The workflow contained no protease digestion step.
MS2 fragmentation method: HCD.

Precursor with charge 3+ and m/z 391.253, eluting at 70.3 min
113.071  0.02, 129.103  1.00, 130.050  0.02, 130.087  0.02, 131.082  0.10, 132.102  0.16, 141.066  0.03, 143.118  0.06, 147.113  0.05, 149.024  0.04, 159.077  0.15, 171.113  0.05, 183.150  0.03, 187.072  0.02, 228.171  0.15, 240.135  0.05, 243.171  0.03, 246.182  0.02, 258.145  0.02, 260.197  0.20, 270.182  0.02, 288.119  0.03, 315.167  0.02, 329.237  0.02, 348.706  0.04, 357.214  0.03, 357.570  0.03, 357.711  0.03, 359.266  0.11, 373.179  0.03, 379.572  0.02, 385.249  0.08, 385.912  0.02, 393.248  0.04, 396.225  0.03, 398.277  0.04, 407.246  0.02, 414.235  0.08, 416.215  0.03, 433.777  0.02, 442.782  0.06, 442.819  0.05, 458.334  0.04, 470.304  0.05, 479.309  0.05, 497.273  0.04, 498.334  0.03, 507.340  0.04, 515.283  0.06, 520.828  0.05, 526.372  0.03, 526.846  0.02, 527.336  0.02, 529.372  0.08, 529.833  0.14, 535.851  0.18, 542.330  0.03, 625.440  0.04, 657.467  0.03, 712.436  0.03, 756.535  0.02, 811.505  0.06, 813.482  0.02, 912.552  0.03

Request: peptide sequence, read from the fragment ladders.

At charge 3+, a precursor m/z of 391.253 gives a neutral mass of 1170.737 Da.

Take water plus a proton (19.018) as the start and read the y series from the C-terminus:
y1 132.102: +113.084 = L/I
y2 260.197: +128.095 = K
y3 359.266: +99.069 = V
y4 458.334: +99.068 = V
y5 529.372: +71.038 = A
y6 657.467: +128.095 = K
y7 756.535: +99.068 = V
The gap from the last y ion to the whole peptide (MH+) is 415.21, which corresponds to an open gap

The b ladder begins at 1.007 (a proton) and is read from the N-terminus:
b2 159.077: +158.070 = perhaps A + S, or G + T (order unknown)
b3 288.119: +129.042 = E
b4 416.215: +128.096 = K
b5 515.283: +99.068 = V
b? 813.482: +298.199 = an open gap
b? 912.552: +99.070 = V
Going from the last b ion to the whole peptide (MH+ minus water): 241.18 = perhaps K + L/I (order unknown)

Reading, N- to C-terminus: {158.070}EKVKAVVKL (unresolved stretches are given as masses). L is written for L/I.

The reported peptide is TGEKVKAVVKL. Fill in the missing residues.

- TG: calculated 158.069, observed 158.070
Its calculated mass is 1170.734 Da, and the precursor gives 1170.737.

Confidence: very high, 99%
Ion assignments:
132.10 → y1
260.20 → y2
359.27 → y3
458.33 → y4
529.37 → y5
657.47 → y6
329.24 → y6++
756.54 → y7
442.82 → y8++
507.34 → y9++
535.85 → y10++
357.57 → y10+++
159.08 → b2
288.12 → b3
416.22 → b4
515.28 → b5
258.15 → b5++
357.71 → b7++
813.48 → b8
407.25 → b8++
912.55 → b9
520.83 → b10++
243.17 → y2-NH3
498.33 → y9-H2O++
526.85 → y10-H2O++
527.34 → y10-NH3++
141.07 → b2-H2O
497.27 → b5-H2O
348.71 → b7-H2O++
131.08 → a2
385.25 → parent-H2O+++
143.12 → internal AV-CO
171.11 → internal AV
187.07 → internal GE
228.17 → internal KV
270.18 → internal AVV
315.17 → internal GEK
357.21 → internal EKV
398.28 → internal VKAV
414.24 → internal GEKV